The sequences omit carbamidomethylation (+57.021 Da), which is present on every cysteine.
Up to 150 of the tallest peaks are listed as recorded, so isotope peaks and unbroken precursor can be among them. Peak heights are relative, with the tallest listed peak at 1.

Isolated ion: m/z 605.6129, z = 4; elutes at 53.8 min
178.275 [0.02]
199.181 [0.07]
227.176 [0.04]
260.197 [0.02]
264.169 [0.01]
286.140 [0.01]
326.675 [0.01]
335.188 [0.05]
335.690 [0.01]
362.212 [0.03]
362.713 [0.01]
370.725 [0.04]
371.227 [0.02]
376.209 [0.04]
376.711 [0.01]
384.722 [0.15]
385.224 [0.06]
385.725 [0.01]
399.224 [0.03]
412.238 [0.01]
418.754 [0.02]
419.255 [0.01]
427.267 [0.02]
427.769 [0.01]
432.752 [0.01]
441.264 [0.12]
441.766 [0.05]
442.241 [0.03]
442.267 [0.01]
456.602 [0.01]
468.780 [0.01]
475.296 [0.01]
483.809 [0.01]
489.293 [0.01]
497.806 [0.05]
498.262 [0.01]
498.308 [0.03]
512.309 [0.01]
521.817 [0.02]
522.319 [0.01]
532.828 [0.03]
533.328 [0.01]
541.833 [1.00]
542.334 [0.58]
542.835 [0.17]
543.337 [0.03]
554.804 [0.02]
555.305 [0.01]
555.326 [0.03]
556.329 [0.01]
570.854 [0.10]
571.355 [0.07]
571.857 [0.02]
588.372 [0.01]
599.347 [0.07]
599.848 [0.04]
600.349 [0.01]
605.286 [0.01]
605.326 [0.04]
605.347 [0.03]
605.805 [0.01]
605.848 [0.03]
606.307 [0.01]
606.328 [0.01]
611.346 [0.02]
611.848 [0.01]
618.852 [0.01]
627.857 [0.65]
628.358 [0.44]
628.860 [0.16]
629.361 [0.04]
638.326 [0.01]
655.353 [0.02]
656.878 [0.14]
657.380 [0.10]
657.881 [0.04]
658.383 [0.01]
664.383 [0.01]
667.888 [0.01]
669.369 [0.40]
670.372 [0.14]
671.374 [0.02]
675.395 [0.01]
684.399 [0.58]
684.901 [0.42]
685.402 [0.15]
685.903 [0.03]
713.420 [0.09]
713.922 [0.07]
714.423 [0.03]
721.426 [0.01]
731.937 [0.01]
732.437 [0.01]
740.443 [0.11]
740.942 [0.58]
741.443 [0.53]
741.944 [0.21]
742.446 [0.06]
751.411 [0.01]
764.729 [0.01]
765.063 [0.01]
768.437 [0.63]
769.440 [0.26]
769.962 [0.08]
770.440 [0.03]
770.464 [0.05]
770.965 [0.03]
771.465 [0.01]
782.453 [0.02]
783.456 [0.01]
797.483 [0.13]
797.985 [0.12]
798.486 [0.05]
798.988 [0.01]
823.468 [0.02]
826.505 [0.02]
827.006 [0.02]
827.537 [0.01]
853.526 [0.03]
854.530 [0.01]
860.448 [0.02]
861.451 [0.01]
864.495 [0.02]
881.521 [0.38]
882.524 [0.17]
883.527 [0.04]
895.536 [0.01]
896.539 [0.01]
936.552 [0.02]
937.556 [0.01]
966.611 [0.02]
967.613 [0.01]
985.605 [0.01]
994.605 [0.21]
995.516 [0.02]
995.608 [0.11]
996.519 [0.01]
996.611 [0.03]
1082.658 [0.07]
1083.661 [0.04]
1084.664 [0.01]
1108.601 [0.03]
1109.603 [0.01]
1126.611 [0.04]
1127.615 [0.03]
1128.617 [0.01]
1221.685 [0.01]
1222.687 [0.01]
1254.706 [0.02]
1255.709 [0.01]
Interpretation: (ac)-LTALAPPALPGIPRQLPTAPARR (weak)
Peaks accounted for: 376.209 [y(7)-NH3²⁺], 376.711 [y(7)-NH3²⁺ iso1], 384.722 [y(7)²⁺], 385.224 [y(7)²⁺ iso1], 385.725 [y(7)²⁺ iso2], 432.752 [y(8)-NH3²⁺], 441.264 [b(4)], 442.267 [b(4) iso1], 751.411 [y(7)-NH3], 768.437 [y(7)], 769.440 [y(7) iso1], 770.440 [y(7) iso2], 864.495 [y(8)-NH3], 881.521 [y(8)], 882.524 [y(8) iso1], 883.527 [y(8) iso2]

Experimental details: Proteins were proteolysed with trypsin. The mass spectrometer used for acquisition was Orbitrap Fusion Lumos.